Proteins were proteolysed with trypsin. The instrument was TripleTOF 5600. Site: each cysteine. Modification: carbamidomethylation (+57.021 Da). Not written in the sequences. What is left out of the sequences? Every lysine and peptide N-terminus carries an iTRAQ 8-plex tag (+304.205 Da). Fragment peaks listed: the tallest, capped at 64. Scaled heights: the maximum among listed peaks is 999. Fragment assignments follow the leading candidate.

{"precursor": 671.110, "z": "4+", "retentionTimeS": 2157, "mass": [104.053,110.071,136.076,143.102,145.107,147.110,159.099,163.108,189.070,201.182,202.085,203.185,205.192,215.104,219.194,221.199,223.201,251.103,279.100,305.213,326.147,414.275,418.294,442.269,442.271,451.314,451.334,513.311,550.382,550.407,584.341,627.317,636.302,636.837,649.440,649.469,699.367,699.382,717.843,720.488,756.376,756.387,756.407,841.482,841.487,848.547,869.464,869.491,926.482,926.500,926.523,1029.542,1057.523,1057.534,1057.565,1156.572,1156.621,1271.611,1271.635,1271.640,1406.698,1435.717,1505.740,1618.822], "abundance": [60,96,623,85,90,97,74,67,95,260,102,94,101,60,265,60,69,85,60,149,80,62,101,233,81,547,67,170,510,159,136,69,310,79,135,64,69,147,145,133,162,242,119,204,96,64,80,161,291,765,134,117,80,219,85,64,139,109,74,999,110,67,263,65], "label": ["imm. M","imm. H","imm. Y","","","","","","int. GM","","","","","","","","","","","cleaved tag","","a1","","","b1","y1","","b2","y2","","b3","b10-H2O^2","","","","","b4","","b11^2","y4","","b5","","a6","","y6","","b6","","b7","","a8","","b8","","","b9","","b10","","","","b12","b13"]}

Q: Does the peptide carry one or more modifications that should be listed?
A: No modification to report.

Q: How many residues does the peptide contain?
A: It contains 22 residues.

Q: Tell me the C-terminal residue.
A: The residue is lysine (K).

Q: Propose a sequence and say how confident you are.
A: HAADGIGMVDYALASGGAAVVK, firm

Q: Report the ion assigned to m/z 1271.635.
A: Peak m/z 1271.635 -> b10: the first 10 residues (HAADGIGMVD), charge 1+.

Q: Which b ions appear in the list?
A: b1, b2, b3, b4, b5, b6, b7, b8, b9, b10, b11, b12 and b13.